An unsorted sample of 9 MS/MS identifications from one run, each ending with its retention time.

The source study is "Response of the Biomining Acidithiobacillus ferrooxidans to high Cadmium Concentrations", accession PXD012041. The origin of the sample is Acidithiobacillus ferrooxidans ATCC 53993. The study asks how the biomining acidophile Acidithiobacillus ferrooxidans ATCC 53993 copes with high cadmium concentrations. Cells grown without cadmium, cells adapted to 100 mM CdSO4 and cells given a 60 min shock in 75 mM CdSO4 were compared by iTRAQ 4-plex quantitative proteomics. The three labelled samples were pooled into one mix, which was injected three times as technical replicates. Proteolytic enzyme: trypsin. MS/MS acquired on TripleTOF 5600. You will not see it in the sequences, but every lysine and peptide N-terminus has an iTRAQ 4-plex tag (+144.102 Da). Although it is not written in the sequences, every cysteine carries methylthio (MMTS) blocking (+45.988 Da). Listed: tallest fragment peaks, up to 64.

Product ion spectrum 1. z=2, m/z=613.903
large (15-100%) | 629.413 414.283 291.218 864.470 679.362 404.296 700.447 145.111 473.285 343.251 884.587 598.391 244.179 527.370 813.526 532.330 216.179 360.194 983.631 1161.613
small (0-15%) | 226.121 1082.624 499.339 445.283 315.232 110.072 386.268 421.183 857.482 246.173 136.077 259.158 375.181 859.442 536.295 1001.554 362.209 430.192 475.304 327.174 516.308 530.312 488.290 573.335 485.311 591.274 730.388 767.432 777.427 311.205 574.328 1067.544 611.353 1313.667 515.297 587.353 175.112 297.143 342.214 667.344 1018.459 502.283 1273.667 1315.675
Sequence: VVAIAPGAIK [confident, 99%]
Marked peaks: 145.111: tag ion, 216.179: a1, 244.179: b1, 291.218: y1, 342.214: y6-NH3(2+), 343.251: b2, 404.296: y2, 414.283: b3, 527.370: b4, 629.413: y5, 700.447: y6, 813.526: y7, 983.631: y9
Elution time: 79.6 minutes

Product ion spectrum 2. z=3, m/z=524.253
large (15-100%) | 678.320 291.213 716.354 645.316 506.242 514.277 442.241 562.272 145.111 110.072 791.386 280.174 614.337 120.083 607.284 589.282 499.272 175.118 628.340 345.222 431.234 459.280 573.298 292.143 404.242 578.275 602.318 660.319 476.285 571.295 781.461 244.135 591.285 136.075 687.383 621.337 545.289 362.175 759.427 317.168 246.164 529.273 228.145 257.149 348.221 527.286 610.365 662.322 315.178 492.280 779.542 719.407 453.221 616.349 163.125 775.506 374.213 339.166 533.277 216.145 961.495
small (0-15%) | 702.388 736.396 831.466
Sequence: M[Oxidation]VDTALAM[Oxidation]MGQAR [probable, 90%]; else M[Oxidation]VDTALAMM[Oxidation]GQAR [unlikely, 10%]
These differ only in where the modification sits.
Marked peaks, taking the likeliest candidate: 175.118: y1, 228.145: y2-H2O, 292.143: b1, 374.213: y3, 431.234: y4, 442.241: b3-CH4SO, 506.242: b3, 562.272: y5, 607.284: b4, 678.320: b5
Elution time: 88.5 minutes

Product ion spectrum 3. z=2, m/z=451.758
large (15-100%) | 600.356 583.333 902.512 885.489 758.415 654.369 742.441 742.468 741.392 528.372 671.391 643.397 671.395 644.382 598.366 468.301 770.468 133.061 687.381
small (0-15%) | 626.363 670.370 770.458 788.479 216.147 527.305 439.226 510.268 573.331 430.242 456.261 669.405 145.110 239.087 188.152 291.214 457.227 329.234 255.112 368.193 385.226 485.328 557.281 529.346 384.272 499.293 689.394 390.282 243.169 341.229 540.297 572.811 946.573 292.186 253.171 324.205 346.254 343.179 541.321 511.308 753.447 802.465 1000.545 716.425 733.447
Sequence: ALRDAVN [confident, 99%]
Marked peaks: 133.061: y1, 145.110: tag ion, 188.152: a1, 216.147: b1, 329.234: b2, 456.261: internal LRDA, 468.301: b3-NH3, 485.328: b3, 583.333: b4-NH3, 600.356: b4, 654.369: b5-NH3, 671.395: b5, 687.381: y6, 742.468: a6, 753.447: b6-NH3, 770.468: b6
Elution time: 28.1 minutes

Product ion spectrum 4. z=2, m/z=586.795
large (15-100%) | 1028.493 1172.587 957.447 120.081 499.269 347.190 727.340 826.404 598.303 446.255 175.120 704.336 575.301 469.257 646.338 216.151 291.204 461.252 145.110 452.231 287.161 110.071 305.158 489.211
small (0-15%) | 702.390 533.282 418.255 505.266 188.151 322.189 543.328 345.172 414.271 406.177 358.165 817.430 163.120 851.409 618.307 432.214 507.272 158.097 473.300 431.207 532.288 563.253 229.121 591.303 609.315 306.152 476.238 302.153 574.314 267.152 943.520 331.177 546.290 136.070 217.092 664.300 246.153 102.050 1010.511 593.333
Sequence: AMVEEFFR [confident, 99%]
Marked peaks: 120.081: F immonium, 145.110: tag ion, 175.120: y1, 188.151: a1, 305.158: y2-NH3, 322.189: y2, 347.190: b2, 418.255: a3, 446.255: b3, 452.231: y3-NH3, 469.257: y3, 575.301: b4, 598.303: y4, 704.336: b5, 727.340: y5, 826.404: y6, 851.409: b6, 957.447: y7, 1172.587: prec
Elution time: 98.8 minutes

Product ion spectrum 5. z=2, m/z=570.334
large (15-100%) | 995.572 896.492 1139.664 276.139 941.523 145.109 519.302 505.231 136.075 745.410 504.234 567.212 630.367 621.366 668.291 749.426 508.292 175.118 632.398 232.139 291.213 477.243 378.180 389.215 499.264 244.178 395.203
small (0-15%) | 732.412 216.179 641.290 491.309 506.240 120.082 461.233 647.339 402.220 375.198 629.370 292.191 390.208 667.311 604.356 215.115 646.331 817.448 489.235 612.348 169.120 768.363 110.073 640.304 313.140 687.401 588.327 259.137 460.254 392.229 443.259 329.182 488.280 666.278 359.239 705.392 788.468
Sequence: VFQLLYGR [confident, 99%]
Marked peaks: 120.082: F immonium, 136.075: Y immonium, 145.109: tag ion, 175.118: y1, 215.115: y2-NH3, 216.179: a1, 232.139: y2, 244.178: b1, 378.180: y3-NH3, 389.215: internal FQL, 395.203: y3, 491.309: a3, 508.292: y4, 519.302: b3, 621.366: y5, 732.412: y6-NH3, 749.426: y6, 896.492: y7, 1139.664: prec
Elution time: 107.9 minutes

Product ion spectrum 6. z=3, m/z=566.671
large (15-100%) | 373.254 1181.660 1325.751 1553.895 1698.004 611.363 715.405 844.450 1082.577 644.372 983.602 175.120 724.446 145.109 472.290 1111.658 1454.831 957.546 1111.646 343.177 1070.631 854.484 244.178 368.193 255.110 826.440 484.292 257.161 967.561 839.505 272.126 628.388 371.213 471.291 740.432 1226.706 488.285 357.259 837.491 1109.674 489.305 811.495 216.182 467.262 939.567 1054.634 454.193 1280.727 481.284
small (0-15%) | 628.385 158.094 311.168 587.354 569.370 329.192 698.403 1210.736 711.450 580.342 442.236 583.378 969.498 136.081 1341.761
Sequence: VIDRLIEAGVDVVR [confident, 99%]
Marked peaks: 145.109: tag ion, 158.094: y1-NH3, 175.120: y1, 216.182: a1, 244.178: b1, 257.161: y2-NH3, 272.126: internal GVD, 357.259: b2, 373.254: y3, 472.290: b3, 488.285: y4, 587.354: y5, 611.363: b4-NH3, 628.388: b4, 644.372: y6, 715.405: y7, 724.446: b5-NH3, 826.440: y8-H2O, 844.450: y8, 957.546: y9, 983.602: b7, 1054.634: b8, 1070.631: y10, 1111.658: b9, 1210.736: b10, 1226.706: y11, 1325.751: b11, 1341.761: y12, 1454.831: y13, 1698.004: prec
Elution time: 135.2 minutes

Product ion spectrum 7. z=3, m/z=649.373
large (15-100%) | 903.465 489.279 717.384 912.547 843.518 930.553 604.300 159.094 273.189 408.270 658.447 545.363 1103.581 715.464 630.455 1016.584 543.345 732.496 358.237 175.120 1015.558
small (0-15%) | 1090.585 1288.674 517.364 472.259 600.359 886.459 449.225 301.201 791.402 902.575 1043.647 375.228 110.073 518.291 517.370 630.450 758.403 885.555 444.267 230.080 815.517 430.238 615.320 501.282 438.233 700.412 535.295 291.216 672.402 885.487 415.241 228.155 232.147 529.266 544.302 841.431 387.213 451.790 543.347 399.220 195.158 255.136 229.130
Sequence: KQIGQSIWLDNLSR [confident, 99%]
Marked peaks: 159.094: W immonium, 175.120: y1, 273.189: b2(2+), 358.237: b4(2+), 375.228: y3, 472.259: y4-NH3, 489.279: y4, 517.370: a2, 545.363: b2, 604.300: y5, 630.455: a3, 658.447: b3, 715.464: b4, 717.384: y6, 843.518: b5, 903.465: y7, 912.547: b6-H2O, 930.553: b6, 1043.647: b7, 1103.581: y9, 1288.674: y11
Elution time: 94.9 minutes

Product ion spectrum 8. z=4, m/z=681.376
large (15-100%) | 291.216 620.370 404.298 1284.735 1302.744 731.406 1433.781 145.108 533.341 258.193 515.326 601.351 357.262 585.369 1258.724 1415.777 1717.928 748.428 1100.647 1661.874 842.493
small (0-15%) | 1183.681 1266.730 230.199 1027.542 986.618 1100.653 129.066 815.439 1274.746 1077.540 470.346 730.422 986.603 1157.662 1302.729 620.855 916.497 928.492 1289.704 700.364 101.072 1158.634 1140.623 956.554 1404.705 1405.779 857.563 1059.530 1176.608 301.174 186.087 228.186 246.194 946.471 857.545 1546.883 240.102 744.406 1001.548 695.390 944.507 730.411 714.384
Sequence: IVIDKENTTMIDGAGQQSEIK [confident, 99%]
Marked peaks: 101.072: Q immonium, 129.066: internal GA, 145.108: tag ion, 186.087: internal GQ, 230.199: a1, 258.193: b1, 291.216: y1, 357.262: b2, 404.298: y2, 470.346: b3, 515.326: y3-H2O, 533.341: y3, 585.369: b4, 601.351: b8(2+), 620.370: y4, 730.422: y5-H2O, 731.406: y5-NH3, 748.428: y5, 857.563: b5, 916.497: y7-NH3, 986.618: b6, 1100.653: b7, 1176.608: y10, 1183.681: b8-H2O, 1274.746: a9, 1284.735: b9-H2O, 1289.704: y11, 1302.744: b9, 1415.777: b10-H2O, 1433.781: b10, 1546.883: b11, 1661.874: b12
Elution time: 88.5 minutes

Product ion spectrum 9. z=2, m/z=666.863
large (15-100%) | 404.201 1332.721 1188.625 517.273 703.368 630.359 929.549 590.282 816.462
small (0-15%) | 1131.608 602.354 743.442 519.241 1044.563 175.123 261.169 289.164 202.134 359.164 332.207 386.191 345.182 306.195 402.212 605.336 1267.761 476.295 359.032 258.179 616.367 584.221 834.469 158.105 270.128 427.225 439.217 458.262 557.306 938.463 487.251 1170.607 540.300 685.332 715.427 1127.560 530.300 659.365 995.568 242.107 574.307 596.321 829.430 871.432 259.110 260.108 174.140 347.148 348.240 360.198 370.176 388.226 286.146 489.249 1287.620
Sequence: GSDLLIADTAGR [confident, 99%]
Marked peaks: 202.134: b1, 261.169: a2, 286.146: y3-NH3, 289.164: b2, 517.273: b4, 557.306: y11-H2O(2+), 590.282: y6, 630.359: b5, 703.368: y7, 743.442: b6, 816.462: y8, 929.549: y9, 1044.563: y10, 1131.608: y11, 1332.721: prec
Elution time: 68.0 minutes